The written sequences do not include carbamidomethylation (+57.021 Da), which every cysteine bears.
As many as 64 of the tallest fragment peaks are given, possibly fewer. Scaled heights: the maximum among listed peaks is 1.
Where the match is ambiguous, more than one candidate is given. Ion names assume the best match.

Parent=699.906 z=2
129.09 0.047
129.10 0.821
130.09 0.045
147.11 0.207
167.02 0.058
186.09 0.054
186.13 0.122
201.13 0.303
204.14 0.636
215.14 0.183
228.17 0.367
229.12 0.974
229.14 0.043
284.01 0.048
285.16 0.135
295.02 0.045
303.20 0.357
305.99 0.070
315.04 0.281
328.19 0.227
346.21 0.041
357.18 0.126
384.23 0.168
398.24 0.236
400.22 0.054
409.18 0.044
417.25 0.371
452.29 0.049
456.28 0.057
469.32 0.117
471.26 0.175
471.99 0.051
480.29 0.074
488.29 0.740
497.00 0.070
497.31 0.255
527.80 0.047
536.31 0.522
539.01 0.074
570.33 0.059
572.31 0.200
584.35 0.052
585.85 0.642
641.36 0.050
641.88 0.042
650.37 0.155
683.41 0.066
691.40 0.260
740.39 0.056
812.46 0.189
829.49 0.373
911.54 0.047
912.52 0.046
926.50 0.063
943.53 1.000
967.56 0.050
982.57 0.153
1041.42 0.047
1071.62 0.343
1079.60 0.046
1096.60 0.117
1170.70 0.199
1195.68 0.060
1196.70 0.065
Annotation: 147.11 = y1+ +K | 204.14 = y2+ +G | 303.20 = y3+ +V | 417.25 = y4+ +N | 488.29 = y5+ +A | 829.49 = y8+ +EIV | 943.53 = y9+ +N | 1071.62 = y10+ +K | 536.31 = y10++ | 1170.70 = y11+ +V | 585.85 = y11++ | 650.37 = y12++ +E | 229.12 = b2+ +VE | 328.19 = b3+ +V | 456.28 = b4+ +K | 570.33 = b5+ +N | 812.46 = b7+ +EI | 982.57 = b9+ +VA | 1096.60 = b10+ +N | 1195.68 = b11+ +V | 129.10 = y1-H2O+ | 130.09 = y1-NH3+ | 186.13 = y2-H2O+ | 400.22 = y4-NH3+ | 471.26 = y5-NH3+ | 683.41 = y7-NH3+ | 926.50 = y9-NH3+ | 527.80 = y10-NH3++ | 641.36 = y12-H2O++ | 201.13 = a2+ | 691.40 = prec-NH3++ | 186.09 = int. AN | 228.17 = int. VK | 285.16 = int. VAN | 357.18 = int. NEI | 384.23 = int. VANV | 398.24 = int. IVAN
Best hit: VEVKNEIVANVGK (99%)
Formula: C61H107N17O20
Calculated monoisotopic mass: 1397.7878 Da
Intensity explained: 83%
Protein match: Leucine-rich repeat flightless-interacting protein 1 (LRRFIP1, Q32MZ4)
Protein's organism: Homo sapiens
Neutral mass: 1397.797 Da
Order taken from the database: E6-I7

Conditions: Material from Homo sapiens was analysed. Fragmented by HCD.